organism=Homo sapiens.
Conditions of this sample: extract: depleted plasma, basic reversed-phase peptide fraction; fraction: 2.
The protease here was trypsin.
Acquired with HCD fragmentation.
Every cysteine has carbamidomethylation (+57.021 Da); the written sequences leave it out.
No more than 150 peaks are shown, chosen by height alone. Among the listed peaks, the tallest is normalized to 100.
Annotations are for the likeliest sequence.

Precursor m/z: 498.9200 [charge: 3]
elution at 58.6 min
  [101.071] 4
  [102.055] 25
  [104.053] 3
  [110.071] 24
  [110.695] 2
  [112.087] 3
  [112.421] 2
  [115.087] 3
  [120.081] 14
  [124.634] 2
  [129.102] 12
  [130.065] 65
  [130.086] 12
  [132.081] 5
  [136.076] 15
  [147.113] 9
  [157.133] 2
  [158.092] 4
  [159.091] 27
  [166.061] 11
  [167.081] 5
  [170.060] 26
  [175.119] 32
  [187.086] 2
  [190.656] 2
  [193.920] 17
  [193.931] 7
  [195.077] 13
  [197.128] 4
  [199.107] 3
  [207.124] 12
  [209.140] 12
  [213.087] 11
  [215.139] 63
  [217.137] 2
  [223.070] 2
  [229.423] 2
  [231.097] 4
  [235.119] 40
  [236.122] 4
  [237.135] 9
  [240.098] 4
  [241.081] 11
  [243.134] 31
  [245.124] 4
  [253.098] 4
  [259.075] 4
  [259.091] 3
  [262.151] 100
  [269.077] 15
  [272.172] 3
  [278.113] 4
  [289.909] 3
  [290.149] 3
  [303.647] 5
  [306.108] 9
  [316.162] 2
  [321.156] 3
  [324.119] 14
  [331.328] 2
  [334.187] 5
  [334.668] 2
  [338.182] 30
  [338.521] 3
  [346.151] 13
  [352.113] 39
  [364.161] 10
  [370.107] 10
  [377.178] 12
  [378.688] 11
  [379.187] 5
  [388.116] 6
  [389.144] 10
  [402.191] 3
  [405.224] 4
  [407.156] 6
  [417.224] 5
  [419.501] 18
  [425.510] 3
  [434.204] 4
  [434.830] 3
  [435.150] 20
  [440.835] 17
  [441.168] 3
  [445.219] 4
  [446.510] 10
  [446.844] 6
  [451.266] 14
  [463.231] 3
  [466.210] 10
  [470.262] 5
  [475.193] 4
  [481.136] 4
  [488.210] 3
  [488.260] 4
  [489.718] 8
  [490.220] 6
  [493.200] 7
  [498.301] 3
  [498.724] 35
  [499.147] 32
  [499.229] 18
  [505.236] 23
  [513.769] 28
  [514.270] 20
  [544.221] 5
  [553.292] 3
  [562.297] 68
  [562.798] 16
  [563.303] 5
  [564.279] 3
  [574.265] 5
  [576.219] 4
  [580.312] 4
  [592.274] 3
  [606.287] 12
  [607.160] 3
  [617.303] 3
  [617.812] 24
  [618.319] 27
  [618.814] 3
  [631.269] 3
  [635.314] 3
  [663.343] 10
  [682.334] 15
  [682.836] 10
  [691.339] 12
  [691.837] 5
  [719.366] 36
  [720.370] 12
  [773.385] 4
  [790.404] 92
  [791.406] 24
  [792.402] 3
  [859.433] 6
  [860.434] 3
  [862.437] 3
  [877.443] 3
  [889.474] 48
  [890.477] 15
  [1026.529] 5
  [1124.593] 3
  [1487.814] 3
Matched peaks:
| m/z | ion |
|---|---|
| 101.071 | imm(Q) |
| 102.055 | imm(E) |
| 110.071 | imm(H) |
| 112.087 | imm(R-NH3) |
| 158.092 | y1-NH3 |
| 175.119 | y1 |
| 207.124 | internal PH-CO |
| 209.140 | internal HV-CO |
| 215.139 | a2 |
| 231.097 | internal EE-CO |
| 235.119 | internal PH |
| 236.122 | internal PH 13C |
| 237.135 | internal HV |
| 241.081 | internal EE-H2O |
| 243.134 | b2 |
| 245.124 | y2-NH3 |
| 259.091 | internal EE |
| 262.151 | y2 |
| 303.647 | b5++ |
| 334.187 | internal PHV |
| 346.151 | internal EPH-H2O |
| 364.161 | internal EPH |
| 377.178 | y3 |
| 405.224 | internal PHVA |
| 463.231 | internal EPHV |
| 488.210 | y4-NH3 |
| 493.200 | internal EEPH |
| 505.236 | y4 |
| 513.769 | y9++ |
| 514.270 | y9++ 13C |
| 553.292 | y10-H2O++ |
| 562.297 | y10++ |
| 562.798 | y10++ 13C |
| 563.303 | y10++ 13C2 |
| 606.287 | b5 |
| 617.303 | b11++ |
| 617.812 | y11-H2O++ |
| 618.319 | y5 |
| 682.334 | y12-H2O++ |
| 682.836 | y12-H2O++ 13C |
| 691.339 | y12++ |
| 691.837 | y12++ 13C |
| 719.366 | y6 |
| 720.370 | y6 13C |
| 773.385 | y7-NH3 |
| 790.404 | y7 |
| 791.406 | y7 13C |
| 792.402 | y7 13C2 |
| 859.433 | b8-H2O |
| 860.434 | b8-H2O 13C |
| 877.443 | b8 |
| 889.474 | y8 |
| 890.477 | y8 13C |
| 1026.529 | y9 |
Call: LEEPHVATLQDSR
Posterior probability: 0.90
Modified residues: none; Chemical formula: C63H103N19O23; Mass error: -6.2 ppm; Intensity explained: 56%; Backbone bonds with an ion: 12 of 12; Source protein: Transmembrane protein 132C (TMEM132C, Q8N3T6); Location: 618-630; Organism: Homo sapiens; Neutral mass: 1493.738 Da; Order not fixed by the main ion series: none